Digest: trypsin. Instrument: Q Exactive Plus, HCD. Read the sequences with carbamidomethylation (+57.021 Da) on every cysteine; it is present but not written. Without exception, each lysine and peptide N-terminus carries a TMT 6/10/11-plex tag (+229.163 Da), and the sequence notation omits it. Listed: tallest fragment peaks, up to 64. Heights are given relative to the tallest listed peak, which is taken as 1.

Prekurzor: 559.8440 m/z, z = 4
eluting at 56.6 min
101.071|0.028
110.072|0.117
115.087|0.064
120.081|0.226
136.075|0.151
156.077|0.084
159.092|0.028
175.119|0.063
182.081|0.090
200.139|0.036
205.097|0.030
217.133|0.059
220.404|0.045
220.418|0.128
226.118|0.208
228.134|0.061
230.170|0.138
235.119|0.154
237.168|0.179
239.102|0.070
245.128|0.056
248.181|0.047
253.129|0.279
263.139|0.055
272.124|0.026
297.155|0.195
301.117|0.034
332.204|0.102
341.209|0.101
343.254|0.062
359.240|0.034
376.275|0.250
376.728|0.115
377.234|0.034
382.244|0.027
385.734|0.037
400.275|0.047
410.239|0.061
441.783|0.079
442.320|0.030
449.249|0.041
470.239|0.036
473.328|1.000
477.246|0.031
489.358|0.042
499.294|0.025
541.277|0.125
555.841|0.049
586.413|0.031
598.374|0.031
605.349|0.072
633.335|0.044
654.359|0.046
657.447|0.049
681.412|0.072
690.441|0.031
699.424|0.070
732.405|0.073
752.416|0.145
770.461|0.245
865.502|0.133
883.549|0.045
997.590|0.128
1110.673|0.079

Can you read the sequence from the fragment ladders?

The neutral mass of the precursor (m/z 559.8440, 4+) is 2235.347 Da.

Stepping through the y ions from the C-terminus, beginning from water plus a proton (19.018):
y1 376.275: +357.257 = K(+229.16)
y2 473.328: +97.053 = P
y3 586.413: +113.085 = L/I
y4 657.447: +71.034 = A
Delta (MH+ - last y): 1578.91 = a gap, left open

Here is the b series, read from the N-terminus and starting from a proton (1.007):
b1 343.254: +342.247 = L/I with the terminal +229.16
b2 400.275: +57.021 = G
b4 598.374: +198.099 = possibly P + T (order not shown)
b5 699.424: +101.050 = T
b6 770.461: +71.037 = A
b7 883.549: +113.088 = L/I
b8 997.590: +114.041 = N
b9 1110.673: +113.083 = L/I

b 1110.673 plus y 657.447 differs from the neutral mass plus two protons by 469.24 = a gap, left open

What the steps support is LG{198.099}TALNL{469.24}ALPK; they leave the rest open. Read L as L or I.

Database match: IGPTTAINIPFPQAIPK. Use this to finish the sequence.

198.099 Da is PT, whose residues add up to 198.100.
469.24 Da is PFPQ, whose residues add up to 469.233.
Peptide mass: 2235.340 Da (calculated).

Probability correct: 99%
Assigned peaks: 376.275 -> y1; 473.328 -> y2; 237.168 -> y2++; 586.413 -> y3; 657.447 -> y4; 441.783 -> y6++; 343.254 -> b1; 400.275 -> b2; 598.374 -> b4; 699.424 -> b5; 770.461 -> b6; 883.549 -> b7; 997.590 -> b8; 1110.673 -> b9; 681.412 -> b5-H2O; 200.139 -> IN-CO internal; 217.133 -> PF-CO internal; 226.118 -> PQ internal; 228.134 -> IN internal; 245.128 -> PF internal; 297.155 -> PQA internal; 410.239 -> PQAI internal; 470.239 -> PFPQ internal; 541.277 -> PFPQA internal; 654.359 -> PFPQAI internal; 101.071 -> Q immonium; 120.081 -> F immonium; 230.170 -> cleaved tag